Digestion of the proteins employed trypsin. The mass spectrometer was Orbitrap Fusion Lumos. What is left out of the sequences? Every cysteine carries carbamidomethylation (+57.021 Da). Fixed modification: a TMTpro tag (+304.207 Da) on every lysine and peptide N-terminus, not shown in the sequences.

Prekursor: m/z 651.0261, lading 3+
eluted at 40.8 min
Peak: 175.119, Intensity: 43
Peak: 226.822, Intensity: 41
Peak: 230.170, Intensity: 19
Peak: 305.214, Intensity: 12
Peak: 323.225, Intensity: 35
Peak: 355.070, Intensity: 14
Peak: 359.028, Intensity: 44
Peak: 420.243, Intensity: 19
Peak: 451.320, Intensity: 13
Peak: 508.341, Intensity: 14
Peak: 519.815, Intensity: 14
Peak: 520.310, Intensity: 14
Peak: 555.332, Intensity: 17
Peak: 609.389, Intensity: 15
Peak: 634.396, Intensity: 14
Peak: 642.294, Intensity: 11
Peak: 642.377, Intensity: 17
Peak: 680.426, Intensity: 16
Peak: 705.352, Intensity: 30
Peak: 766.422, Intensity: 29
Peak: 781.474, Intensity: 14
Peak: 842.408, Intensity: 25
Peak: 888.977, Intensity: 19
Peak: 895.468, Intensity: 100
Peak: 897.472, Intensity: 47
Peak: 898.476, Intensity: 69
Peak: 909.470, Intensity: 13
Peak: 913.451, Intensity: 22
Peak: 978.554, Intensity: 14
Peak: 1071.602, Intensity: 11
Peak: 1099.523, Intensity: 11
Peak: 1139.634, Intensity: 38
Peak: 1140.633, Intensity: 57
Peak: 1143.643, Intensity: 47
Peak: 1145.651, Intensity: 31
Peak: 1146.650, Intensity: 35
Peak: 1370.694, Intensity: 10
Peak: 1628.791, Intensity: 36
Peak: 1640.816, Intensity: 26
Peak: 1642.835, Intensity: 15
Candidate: DKWAHTSVQDR [confident]
Mods: only the fixed ones; Chemical formula: C73[13C]14H137N21[15N]4O25; Calculated mass: 1950.0569 Da; Precursor mass error: -0.2 ppm; Share of listed intensity explained: 22%; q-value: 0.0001; Precursor neutral mass: 1950.056 Da; Order not shown by the fragments: T6-D10
Marked peaks:
ion	m/z
y1	175.119
tag ion	305.214
b1	420.243
b3++	519.815
b4++	555.332
y6	705.352
y10++	766.422
y7	842.408
b10++	888.977
y8	913.451
y9	1099.523